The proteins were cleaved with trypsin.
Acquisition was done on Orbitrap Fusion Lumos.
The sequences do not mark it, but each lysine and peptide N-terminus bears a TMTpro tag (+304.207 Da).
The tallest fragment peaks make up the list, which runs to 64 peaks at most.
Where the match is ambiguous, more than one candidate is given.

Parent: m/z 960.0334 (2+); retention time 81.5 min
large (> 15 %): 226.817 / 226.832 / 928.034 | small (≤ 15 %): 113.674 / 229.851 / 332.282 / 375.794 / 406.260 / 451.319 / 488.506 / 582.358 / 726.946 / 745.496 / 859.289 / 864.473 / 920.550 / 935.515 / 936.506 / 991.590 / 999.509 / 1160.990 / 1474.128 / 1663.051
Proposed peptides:
  TM[+15.9949]LFDAPLQMK (99%)
Mods: oxidation on M2
Molecular formula: C74[13C]14H145N15[15N]4O23S2
Precursor error: -1.6 ppm
Bonds covered: 5 of 10
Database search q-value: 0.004
Neutral mass: 1918.052 Da
Order not shown by the fragments: M2-D5, P7-Q9
Annotation: {"p-CH4SO²⁺": 928.034, "y6": 991.590, "y5": 920.550, "b6-CH4SO": 935.515, "b5-CH4SO": 864.473, "y1": 451.319, "b6": 999.509, "b1": 406.260, "y2": 582.358}